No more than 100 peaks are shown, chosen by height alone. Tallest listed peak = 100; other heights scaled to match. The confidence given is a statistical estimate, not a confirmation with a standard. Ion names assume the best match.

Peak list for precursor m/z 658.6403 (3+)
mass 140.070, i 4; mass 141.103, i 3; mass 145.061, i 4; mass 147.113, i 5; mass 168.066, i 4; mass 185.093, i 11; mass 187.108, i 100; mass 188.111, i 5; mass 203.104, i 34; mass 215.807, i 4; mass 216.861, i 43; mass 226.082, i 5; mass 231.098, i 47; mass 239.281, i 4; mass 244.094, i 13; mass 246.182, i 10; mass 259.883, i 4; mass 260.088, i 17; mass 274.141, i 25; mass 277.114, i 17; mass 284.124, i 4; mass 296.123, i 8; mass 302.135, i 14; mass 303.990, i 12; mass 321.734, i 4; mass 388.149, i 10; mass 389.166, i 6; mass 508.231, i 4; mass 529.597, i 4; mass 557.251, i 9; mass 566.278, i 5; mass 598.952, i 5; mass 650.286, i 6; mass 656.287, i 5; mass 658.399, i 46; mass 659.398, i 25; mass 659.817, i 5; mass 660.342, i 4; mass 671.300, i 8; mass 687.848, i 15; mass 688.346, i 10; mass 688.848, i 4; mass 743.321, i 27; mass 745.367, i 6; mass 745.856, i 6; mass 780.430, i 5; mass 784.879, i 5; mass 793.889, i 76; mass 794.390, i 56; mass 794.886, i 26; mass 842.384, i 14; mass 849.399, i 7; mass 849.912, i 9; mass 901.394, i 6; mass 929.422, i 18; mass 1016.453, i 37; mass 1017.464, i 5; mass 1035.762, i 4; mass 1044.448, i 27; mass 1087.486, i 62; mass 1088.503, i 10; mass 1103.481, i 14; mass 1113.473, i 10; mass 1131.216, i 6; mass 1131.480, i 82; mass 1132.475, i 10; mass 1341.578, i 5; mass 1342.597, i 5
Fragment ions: 793.889 [y15²⁺] | 794.390 [y15²⁺ 13C] | 794.886 [y15²⁺ 13C2] | 260.088 [b3] | 687.848 [y13²⁺] | 246.182 [y2] | 688.346 [y13²⁺ 13C] | 388.149 [b4] | 849.399 [y16-NH3²⁺] | 745.367 [y14²⁺] | 147.113 [y1] | 784.879 [y15-H2O²⁺] | 145.061 [b2] | 688.848 [y13²⁺ 13C2]
What it could be:
- SGDQPDGGAAERTEEVEVK [90%]
PTMs: none
Formula: C79H128N24O35
Theoretical neutral mass: 1972.8974 Da
Error: +0.8 ppm
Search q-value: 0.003
Taxon: Danio rerio
Neutral mass: 1972.899 Da
Order not fixed by the main ion series: S1-G2, G7-E17

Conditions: The sample was taken from Danio rerio. The protease used was trypsin. Acquired on Q Exactive HF with HCD.